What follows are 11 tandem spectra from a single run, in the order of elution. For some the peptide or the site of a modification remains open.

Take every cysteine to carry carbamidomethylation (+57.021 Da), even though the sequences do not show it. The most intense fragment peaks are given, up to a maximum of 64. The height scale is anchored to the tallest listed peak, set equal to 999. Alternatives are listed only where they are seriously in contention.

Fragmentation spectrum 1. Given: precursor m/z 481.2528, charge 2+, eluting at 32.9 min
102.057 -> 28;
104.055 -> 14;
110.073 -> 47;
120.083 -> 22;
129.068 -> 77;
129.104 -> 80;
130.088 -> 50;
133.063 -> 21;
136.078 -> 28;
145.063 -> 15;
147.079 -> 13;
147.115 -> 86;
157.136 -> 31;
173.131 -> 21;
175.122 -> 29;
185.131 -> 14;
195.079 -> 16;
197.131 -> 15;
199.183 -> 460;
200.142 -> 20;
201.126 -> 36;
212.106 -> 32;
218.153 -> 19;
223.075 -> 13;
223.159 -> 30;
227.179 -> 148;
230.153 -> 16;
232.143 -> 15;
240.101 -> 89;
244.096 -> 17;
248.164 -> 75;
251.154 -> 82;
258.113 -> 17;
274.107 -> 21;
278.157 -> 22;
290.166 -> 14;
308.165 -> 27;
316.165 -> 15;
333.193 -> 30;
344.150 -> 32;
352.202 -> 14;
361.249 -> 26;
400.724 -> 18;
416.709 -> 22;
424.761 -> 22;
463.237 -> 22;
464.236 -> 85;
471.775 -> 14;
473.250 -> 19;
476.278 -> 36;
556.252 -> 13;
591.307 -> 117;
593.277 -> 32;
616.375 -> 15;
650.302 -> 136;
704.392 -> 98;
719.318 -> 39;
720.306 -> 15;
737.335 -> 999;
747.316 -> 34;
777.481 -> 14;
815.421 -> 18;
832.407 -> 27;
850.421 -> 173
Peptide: EQIDDITK [98%]
Annotation:
| m/z | ion |
|---|---|
| 591.307 | y5 |
| 704.392 | y6 |
| 240.101 | b2-H2O |
| 147.115 | y1 |
| 129.104 | y1-H2O |
| 248.164 | y2 |
| 130.088 | y1-NH3 |
| 476.278 | y4 |
| 102.057 | a1 |
| 361.249 | y3 |
| 815.421 | y7-NH3 |
| 258.113 | b2 |
| 230.153 | y2-H2O |

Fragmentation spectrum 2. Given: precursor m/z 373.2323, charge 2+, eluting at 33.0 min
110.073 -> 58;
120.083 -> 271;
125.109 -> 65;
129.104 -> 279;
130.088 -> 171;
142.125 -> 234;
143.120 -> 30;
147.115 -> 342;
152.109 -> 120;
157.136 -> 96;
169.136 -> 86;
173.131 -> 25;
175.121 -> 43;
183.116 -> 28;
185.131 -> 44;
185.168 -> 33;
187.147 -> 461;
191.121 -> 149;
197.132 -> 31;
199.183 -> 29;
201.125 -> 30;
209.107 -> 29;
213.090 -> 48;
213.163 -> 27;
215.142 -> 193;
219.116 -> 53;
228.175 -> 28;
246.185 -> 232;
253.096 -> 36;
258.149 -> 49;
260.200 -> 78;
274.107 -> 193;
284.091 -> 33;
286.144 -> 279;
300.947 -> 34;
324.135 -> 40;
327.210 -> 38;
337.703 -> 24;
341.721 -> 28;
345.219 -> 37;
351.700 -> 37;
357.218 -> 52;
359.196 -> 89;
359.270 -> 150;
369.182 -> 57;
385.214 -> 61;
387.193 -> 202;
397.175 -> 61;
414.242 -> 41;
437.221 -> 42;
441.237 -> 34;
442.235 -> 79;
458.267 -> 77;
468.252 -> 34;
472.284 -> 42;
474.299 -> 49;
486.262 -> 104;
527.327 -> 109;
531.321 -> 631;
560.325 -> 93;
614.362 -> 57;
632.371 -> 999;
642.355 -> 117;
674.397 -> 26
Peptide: LTGDIVK [70%]; LTGDLVK [25%]
Leucine and isoleucine cannot be told apart here.
Annotation for the first candidate:
| m/z | ion |
|---|---|
| 632.371 | y6 |
| 531.321 | y5 |
| 187.147 | a2 |
| 147.115 | y1 |
| 129.104 | y1-H2O |
| 286.144 | internal GDI |
| 246.185 | y2 |
| 387.193 | b4 |
| 274.107 | internal TGD |
| 215.142 | b2 |
| 130.088 | y1-NH3 |
| 359.270 | y3 |
| 359.196 | a4 |
| 385.214 | internal GDIV |
| 369.182 | b4-H2O |
| 614.362 | y6-H2O |
| 474.299 | y4 |
| 185.168 | internal IV-CO |
| 197.132 | b2-H2O |
| 228.175 | y2-H2O |
| 213.163 | internal IV |

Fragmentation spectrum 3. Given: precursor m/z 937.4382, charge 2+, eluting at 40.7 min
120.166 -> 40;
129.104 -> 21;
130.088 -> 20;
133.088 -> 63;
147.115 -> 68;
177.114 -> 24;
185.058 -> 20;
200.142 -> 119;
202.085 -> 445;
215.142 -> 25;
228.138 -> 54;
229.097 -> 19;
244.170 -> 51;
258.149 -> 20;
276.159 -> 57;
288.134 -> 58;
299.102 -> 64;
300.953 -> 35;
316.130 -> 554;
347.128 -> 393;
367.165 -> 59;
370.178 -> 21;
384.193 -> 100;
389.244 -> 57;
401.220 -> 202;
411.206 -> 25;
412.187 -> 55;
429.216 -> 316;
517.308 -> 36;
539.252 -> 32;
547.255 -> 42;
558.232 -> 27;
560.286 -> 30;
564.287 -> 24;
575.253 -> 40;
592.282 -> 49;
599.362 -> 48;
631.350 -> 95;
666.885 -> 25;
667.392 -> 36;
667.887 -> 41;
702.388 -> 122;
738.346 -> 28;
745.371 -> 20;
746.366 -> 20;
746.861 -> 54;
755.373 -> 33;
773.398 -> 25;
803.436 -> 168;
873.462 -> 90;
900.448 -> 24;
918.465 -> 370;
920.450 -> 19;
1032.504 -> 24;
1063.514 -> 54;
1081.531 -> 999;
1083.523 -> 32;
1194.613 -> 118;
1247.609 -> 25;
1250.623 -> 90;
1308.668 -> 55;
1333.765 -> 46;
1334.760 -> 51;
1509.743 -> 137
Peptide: no reliable match

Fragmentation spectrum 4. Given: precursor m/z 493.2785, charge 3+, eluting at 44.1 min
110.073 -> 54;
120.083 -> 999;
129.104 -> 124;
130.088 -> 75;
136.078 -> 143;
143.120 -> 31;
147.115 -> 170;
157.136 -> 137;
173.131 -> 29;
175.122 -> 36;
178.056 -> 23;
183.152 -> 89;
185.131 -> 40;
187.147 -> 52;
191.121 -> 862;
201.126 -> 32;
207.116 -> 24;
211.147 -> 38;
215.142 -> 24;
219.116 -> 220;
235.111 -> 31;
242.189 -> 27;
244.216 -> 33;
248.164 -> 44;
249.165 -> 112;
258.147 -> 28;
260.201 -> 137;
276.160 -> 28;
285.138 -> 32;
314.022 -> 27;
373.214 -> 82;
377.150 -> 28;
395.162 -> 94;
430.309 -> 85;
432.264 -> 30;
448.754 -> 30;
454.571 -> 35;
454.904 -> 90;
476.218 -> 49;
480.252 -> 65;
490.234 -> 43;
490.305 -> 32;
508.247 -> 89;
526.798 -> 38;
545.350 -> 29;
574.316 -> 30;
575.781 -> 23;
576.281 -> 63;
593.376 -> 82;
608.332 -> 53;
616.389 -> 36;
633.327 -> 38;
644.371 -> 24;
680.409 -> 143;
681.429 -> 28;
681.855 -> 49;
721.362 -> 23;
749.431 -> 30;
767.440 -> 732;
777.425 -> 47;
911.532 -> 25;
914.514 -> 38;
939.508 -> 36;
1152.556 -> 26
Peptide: no confident match

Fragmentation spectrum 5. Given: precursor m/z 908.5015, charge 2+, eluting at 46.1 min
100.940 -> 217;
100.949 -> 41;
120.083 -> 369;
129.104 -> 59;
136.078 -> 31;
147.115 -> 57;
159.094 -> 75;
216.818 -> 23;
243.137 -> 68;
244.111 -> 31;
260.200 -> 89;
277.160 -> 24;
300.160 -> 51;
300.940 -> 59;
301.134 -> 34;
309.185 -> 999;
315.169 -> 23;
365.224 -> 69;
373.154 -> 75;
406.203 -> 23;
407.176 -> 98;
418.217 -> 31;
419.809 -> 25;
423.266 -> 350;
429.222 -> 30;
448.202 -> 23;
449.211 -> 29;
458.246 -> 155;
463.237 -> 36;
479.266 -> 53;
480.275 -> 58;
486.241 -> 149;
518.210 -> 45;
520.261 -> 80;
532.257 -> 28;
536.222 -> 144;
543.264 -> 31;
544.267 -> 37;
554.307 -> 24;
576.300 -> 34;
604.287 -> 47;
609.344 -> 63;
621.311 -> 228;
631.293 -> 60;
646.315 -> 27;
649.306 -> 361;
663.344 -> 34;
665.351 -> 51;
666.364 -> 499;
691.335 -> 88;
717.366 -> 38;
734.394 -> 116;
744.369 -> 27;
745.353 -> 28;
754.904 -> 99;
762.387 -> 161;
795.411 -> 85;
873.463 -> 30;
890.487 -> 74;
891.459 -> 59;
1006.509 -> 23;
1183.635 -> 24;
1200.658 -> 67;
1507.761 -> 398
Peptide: no peptide assigned

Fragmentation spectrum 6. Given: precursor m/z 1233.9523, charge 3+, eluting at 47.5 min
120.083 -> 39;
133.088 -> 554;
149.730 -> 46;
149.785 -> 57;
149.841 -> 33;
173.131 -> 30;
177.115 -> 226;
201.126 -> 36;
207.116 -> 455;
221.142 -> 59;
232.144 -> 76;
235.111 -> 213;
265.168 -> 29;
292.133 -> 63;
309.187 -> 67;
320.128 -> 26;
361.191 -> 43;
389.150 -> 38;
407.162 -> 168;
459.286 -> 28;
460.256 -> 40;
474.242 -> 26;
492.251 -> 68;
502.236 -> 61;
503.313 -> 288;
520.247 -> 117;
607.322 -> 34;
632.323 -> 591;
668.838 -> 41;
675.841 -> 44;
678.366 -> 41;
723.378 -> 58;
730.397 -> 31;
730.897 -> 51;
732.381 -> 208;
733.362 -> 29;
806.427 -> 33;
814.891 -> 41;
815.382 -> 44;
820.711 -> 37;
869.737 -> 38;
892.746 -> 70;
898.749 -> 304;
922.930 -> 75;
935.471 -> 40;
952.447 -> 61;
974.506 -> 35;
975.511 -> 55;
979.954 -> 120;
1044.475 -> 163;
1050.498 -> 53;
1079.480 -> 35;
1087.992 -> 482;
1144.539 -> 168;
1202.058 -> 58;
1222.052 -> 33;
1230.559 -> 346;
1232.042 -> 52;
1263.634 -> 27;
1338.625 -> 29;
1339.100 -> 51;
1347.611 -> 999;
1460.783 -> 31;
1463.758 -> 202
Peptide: not identified

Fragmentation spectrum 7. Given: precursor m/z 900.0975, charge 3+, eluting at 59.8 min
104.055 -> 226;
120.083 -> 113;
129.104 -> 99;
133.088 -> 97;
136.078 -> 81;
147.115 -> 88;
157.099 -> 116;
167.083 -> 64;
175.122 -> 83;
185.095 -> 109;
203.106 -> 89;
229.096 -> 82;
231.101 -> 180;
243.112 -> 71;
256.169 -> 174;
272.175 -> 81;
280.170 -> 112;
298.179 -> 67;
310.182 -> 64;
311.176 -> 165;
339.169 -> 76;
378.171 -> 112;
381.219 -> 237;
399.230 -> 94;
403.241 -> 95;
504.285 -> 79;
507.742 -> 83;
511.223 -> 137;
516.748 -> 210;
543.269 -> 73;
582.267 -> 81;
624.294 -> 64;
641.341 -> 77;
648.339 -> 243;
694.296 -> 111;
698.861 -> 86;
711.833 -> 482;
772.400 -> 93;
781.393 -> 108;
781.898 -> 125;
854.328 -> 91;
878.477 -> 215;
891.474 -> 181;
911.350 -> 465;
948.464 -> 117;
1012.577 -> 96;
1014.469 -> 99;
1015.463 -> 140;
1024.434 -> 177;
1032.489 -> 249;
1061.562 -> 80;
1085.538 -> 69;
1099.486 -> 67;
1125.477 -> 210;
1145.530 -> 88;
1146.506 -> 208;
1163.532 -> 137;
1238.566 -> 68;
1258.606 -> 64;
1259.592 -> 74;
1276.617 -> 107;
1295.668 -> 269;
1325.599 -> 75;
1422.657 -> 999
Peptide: not identified

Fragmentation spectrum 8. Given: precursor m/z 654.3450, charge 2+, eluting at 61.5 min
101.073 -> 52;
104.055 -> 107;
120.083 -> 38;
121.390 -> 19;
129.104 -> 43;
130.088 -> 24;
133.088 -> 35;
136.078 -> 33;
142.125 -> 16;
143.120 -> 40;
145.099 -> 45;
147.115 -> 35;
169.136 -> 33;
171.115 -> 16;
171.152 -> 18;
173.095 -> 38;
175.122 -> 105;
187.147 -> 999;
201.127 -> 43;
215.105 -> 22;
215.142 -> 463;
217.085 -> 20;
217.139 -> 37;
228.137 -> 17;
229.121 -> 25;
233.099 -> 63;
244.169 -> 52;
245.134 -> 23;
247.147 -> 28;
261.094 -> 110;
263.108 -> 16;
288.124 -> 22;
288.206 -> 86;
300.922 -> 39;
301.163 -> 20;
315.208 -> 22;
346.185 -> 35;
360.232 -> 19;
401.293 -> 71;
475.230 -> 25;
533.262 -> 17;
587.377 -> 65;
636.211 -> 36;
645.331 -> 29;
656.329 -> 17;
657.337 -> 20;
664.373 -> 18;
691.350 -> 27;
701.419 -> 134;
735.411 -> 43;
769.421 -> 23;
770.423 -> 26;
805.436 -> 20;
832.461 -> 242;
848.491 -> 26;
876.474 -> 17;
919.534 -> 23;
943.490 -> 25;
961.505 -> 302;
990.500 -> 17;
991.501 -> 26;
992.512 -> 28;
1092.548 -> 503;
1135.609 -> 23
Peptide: no confident match

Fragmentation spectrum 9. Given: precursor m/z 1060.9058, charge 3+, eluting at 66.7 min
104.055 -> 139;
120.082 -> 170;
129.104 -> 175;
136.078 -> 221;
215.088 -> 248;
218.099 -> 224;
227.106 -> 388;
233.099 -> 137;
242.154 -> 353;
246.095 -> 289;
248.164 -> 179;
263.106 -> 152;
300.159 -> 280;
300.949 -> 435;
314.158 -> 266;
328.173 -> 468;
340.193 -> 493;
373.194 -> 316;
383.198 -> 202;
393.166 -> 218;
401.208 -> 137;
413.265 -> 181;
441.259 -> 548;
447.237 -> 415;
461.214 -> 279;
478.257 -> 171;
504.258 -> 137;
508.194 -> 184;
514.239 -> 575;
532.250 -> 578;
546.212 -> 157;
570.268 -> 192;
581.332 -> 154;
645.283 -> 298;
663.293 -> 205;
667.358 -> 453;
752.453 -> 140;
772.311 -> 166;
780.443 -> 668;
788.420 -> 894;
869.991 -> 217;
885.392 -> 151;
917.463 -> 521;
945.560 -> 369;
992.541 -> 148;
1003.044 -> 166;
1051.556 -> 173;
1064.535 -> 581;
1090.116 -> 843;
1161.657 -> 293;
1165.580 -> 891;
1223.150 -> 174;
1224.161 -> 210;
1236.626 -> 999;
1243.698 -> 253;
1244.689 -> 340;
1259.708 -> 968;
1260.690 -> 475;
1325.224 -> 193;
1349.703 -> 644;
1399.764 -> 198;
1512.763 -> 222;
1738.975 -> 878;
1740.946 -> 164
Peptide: MTVEAMPEIPVMIPEIYYKPTSIGLVMK [90%]
Annotation:
| m/z | ion |
|---|---|
| 1259.708 | y22++ |
| 1738.975 | y15 |
| 1090.116 | y19++ |
| 532.250 | b5 |
| 514.239 | b5-H2O |
| 441.259 | internal IPVM |
| 340.193 | internal PEI |
| 328.173 | internal PVM |
| 667.358 | internal PEIPVM |
| 945.560 | y9 |
| 645.283 | b6-H2O |
| 300.159 | internal VEA |
| 461.214 | b4 |
| 314.158 | b3-H2O |
| 215.088 | b2-H2O |
| 136.078 | imm(Y) |
| 869.991 | y15++ |
| 663.293 | b6 |
| 1325.224 | y23++ |
| 129.104 | y1-H2O |
| 104.055 | imm(M) |
| 401.208 | internal TVEA |
| 233.099 | b2 |
| 504.258 | a5 |

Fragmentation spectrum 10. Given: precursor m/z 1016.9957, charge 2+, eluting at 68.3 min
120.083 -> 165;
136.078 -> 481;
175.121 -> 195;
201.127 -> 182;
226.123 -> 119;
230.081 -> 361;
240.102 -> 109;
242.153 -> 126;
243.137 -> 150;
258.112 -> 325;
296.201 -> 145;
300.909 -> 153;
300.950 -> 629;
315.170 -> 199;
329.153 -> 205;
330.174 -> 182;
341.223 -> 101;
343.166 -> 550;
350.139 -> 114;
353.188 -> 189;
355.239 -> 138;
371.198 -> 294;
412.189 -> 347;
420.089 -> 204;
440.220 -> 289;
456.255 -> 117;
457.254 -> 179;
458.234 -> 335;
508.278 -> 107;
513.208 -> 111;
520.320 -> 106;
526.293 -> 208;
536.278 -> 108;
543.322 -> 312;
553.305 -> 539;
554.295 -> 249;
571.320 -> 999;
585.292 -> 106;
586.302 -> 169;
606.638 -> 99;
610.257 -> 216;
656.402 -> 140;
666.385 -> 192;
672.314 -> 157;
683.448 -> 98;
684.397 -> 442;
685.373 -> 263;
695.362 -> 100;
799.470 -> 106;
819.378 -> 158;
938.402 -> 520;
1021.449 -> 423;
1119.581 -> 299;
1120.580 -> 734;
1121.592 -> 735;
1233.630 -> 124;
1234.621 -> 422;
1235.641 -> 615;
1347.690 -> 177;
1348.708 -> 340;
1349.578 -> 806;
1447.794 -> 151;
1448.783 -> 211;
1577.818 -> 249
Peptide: SLEQLIPQGEPYFSDYF [90%]
Annotation:
| m/z | ion |
|---|---|
| 571.320 | b5 |
| 1349.578 | y11 |
| 553.305 | b5-H2O |
| 938.402 | y7 |
| 136.078 | imm(Y) |
| 684.397 | b6 |
| 412.189 | internal PQGE |
| 458.234 | b4 |
| 543.322 | a5 |
| 371.198 | internal LEQ |
| 440.220 | b4-H2O |
| 554.295 | b5-NH3 |
| 610.257 | internal PYFSD |
| 329.153 | y2 |
| 666.385 | b6-H2O |
| 353.188 | internal LEQ-H2O |
| 330.174 | b3 |
| 201.127 | b2 |
| 120.083 | imm(F) |
| 656.402 | a6 |
| 355.239 | internal QLI |
| 350.139 | internal FSD |
| 513.208 | y4-H2O |

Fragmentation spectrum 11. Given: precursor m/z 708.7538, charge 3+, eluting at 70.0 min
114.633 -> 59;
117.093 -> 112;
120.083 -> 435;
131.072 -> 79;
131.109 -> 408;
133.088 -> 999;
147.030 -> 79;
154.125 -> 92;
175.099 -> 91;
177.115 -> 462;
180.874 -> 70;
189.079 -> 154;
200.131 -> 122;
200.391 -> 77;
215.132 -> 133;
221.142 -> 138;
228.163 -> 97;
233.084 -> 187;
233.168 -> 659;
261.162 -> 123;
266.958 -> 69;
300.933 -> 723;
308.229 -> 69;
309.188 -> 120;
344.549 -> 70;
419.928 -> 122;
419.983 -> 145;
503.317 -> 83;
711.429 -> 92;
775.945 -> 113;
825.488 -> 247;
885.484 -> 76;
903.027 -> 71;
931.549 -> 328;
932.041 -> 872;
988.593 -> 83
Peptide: no peptide assigned

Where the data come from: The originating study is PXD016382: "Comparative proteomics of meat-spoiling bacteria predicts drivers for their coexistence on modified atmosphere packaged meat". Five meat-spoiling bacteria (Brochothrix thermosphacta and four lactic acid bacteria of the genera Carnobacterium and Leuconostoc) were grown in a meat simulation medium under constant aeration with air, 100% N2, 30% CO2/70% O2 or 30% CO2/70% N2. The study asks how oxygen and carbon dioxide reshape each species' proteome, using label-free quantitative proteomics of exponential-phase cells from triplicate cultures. Recorded for this sample: material: bacterial cells; medium: meat simulation medium; time: exponential growth phase. Proteolysis was carried out with trypsin. Which instrument and fragmentation? Q Exactive HF-X and HCD.